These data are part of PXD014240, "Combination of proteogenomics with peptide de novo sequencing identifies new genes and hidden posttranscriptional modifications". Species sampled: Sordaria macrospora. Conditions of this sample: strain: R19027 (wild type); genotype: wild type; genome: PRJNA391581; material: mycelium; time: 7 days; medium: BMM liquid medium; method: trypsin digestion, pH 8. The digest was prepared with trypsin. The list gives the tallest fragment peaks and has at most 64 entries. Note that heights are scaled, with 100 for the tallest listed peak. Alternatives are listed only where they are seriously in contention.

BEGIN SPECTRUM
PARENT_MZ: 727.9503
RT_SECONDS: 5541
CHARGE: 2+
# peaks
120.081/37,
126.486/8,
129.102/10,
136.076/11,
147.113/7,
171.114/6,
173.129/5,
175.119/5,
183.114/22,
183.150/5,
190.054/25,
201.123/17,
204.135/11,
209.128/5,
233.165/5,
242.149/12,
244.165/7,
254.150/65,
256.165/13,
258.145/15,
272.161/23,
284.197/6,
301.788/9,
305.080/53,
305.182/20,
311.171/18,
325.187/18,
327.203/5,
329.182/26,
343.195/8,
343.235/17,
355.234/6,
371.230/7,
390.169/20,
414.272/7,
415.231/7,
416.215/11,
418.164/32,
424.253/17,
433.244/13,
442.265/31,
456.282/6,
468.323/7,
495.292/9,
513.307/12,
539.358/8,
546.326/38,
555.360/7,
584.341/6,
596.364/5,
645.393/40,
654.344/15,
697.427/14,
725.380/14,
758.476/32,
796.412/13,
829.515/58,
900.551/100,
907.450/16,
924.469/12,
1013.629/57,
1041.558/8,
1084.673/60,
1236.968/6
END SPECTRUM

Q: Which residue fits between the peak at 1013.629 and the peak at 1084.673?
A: The residue matching the gap of 71.044 is alanine (A), residue mass 71.037.

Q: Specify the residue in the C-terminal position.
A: Lysine, K.

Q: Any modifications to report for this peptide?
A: None to report.

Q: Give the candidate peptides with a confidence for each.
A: LSAVAIAAIVLQTGK
Reliability: 99%

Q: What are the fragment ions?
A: 147.113 = y1+, 204.135 = y2+, 305.182 = y3+, 433.244 = y4+, 546.326 = y5+, 645.393 = y6+, 758.476 = y7+, 829.515 = y8+, 900.551 = y9+, 1013.629 = y10+, 1084.673 = y11+, 201.123 = b2+, 272.161 = b3+, 371.230 = b4+, 442.265 = b5+, 697.427 = b8+, 129.102 = y1-H2O+, 415.231 = y4-H2O+, 416.215 = y4-NH3+, 183.114 = b2-H2O+, 254.150 = b3-H2O+, 424.253 = b5-H2O+, 173.129 = a2+, 244.165 = a3+, 343.235 = a4+, 414.272 = a5+, 171.114 = internal-AV, 242.149 = internal-LQ, 256.165 = internal-AIA, 258.145 = internal-SAV, 284.197 = internal-VAI, 327.203 = internal-AIAA, 329.182 = internal-SAVA, 355.234 = internal-AVAI